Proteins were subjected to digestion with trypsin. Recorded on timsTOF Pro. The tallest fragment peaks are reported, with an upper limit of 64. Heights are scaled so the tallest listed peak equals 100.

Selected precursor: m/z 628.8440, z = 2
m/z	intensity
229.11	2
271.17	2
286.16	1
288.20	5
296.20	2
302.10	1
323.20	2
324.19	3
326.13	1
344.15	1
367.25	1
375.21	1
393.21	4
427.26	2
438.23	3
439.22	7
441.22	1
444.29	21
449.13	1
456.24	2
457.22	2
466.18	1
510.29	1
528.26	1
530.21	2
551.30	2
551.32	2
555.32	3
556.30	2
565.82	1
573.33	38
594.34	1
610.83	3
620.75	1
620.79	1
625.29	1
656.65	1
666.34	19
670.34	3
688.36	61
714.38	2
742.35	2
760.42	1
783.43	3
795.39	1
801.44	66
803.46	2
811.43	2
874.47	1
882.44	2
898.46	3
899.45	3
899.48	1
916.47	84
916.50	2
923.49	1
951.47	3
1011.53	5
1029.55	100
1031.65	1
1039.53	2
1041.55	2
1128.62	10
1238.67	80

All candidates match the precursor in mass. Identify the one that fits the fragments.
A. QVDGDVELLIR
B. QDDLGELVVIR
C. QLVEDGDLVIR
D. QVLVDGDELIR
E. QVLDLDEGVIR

Select E (QVLDLDEGVIR). Matched b and y ions: 3 for A, 2 for B, 3 for C, 5 for D and 8 for E.

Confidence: 99%
Fragment assignments: [(271.17, "y2-NH3"), (288.20, "y2"), (302.10, "internal-DEG"), (323.20, "b3-H2O"), (324.19, "b3-NH3"), (344.15, "internal-DLD"), (427.26, "y4-NH3"), (438.23, "b4-H2O"), (439.22, "b4-NH3"), (444.29, "y4"), (555.32, "y5-H2O"), (573.33, "y5"), (666.34, "b6-H2O"), (688.36, "y6"), (783.43, "y7-H2O"), (801.44, "y7"), (898.46, "y8-H2O"), (899.45, "y8-NH3"), (916.47, "y8"), (951.47, "b9-H2O"), (1029.55, "y9"), (1128.62, "y10")]